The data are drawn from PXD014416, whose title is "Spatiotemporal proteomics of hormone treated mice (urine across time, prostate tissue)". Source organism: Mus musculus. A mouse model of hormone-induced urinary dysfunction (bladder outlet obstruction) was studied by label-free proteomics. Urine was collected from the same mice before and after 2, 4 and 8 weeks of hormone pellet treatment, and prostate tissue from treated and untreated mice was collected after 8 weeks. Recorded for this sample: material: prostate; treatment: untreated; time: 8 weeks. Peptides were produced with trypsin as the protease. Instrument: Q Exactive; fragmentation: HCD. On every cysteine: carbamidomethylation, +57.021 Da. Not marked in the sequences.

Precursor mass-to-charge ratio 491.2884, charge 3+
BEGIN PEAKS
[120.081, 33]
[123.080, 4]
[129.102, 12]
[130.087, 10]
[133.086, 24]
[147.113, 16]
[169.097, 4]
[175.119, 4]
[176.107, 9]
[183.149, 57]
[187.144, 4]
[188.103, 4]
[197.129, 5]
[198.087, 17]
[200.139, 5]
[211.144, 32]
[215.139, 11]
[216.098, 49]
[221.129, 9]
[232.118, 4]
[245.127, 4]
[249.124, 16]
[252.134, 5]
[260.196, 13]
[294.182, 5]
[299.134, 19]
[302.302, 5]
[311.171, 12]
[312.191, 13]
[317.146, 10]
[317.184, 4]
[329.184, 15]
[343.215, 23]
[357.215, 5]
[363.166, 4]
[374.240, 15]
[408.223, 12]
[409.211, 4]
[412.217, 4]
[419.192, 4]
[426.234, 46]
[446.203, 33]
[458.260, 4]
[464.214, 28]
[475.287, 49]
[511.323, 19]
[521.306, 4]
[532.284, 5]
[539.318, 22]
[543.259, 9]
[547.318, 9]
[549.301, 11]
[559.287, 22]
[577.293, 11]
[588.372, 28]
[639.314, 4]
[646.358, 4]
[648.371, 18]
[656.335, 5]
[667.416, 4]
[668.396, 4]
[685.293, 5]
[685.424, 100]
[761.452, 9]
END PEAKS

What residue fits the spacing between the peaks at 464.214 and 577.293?
Subtraction gives 113.079, which matches the residue mass of leucine or isoleucine (L/I) (113.084).

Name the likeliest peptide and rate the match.
FTNTLPIPLTNIK (99%)

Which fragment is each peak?
Imm-F: 120.081
y1-H2O: 129.102
y1-NH3: 130.087
y1: 147.113
int. LP-CO: 183.149
int. TL-CO: 187.144
int. TN-CO: 188.103
int. TL-H2O: 197.129
int. TN-H2O: 198.087
int. LP: 211.144
int. TL: 215.139
int. TN: 216.098
a2: 221.129
b2: 249.124
y2: 260.196
int. TLP-H2O: 294.182
int. TNT-H2O: 299.134
int. NTL-H2O: 311.171
int. TLP: 312.191
int. TNT: 317.146
int. NTL: 329.184
y6^2: 343.215
y3-NH3: 357.215
b3: 363.166
y3: 374.240
int. NTLP: 426.234
b4-H2O: 446.203
y4-NH3: 458.260
b4: 464.214
y4: 475.287
int. PLTNI: 539.318
a5: 549.301
b5-H2O: 559.287
b5: 577.293
y5: 588.372
b6-H2O: 656.335
y6-H2O: 667.416
y6-NH3: 668.396
y6: 685.424

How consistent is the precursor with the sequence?
Against the calculated m/z of 491.2888, the error is -0.8 ppm.

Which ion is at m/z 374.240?
The ion y3 gives the peak at m/z 374.240; it corresponds to the last 3 residues (NIK), charge 1+.